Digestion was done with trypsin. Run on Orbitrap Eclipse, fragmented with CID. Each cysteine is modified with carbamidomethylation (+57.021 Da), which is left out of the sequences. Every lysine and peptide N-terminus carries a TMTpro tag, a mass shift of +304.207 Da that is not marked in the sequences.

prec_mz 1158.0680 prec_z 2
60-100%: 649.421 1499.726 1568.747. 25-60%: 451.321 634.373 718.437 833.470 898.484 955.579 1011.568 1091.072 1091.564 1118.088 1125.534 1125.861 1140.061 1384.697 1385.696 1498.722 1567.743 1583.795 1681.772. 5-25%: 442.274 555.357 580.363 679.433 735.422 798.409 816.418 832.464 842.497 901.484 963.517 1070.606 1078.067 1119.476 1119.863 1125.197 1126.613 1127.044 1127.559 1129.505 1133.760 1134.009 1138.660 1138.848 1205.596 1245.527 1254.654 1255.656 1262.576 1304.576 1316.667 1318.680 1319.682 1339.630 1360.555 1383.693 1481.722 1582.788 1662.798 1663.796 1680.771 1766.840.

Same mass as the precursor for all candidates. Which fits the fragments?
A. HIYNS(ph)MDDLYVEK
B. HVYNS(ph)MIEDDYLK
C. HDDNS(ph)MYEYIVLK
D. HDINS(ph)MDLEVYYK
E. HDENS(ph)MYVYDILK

Answer: A
Matched b and y ions: 12 for A, 3 for B, 2 for C, 2 for D and 4 for E.

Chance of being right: 99%
Fragment ions: y1 +K = 451.321; y2 +E = 580.363; y3 +V = 679.433; y4 +Y = 842.497; y5 +L = 955.579; y6 +D = 1070.606; y8 +MD = 1316.667; b1 +H = 442.274; b2 +I = 555.357; b4 +YN = 832.464; b7 +S(ph)MD = 1245.527; b8 +D = 1360.555; y9-H3PO4 = 1385.696; y10-H3PO4 = 1499.726; y11-H3PO4 = 1662.798; b5-H3PO4 = 901.484; b8-H3PO4 = 1262.576; b12-H3PO4 = 1766.840; y11-H3PO4 isotope = 1663.796